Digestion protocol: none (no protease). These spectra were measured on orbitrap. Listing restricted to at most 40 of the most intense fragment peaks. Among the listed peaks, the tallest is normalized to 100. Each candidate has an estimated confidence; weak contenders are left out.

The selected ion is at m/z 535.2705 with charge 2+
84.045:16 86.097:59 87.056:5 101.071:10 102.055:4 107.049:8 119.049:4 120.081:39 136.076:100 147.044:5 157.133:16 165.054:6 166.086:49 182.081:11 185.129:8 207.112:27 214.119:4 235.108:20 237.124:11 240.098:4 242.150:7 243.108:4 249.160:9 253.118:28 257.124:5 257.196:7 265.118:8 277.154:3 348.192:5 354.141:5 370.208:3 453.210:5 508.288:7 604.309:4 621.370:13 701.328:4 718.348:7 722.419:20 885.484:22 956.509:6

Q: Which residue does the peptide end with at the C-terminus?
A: F, phenylalanine.

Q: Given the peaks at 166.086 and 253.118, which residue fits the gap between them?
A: With a residue mass of 87.032, serine (S) matches the gap of 87.032.

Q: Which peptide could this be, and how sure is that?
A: AYIQQNVSF, probability 0.99

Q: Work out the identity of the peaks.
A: 84.045 Imm-Q-NH3, 86.097 Imm-L/I, 87.056 Imm-N, 101.071 Imm-Q, 120.081 Imm-F, 136.076 Imm-Y, 166.086 y1, 207.112 a2, 214.119 int NV, 235.108 b2, 242.150 int IQ, 243.108 int QN, 249.160 int YI-CO, 253.118 y2, 257.124 int QQ, 277.154 int YI, 348.192 b3, 370.208 int IQQ, 604.309 b5, 701.328 b6-NH3, 718.348 b6

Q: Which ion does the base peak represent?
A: m/z 136.076, ion Imm-Y, the immonium ion of tyrosine.

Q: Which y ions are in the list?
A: y1 and y2.

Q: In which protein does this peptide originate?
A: Solute carrier family 15 member 4 (SLC15A4, Q8N697), residues 214 to 222.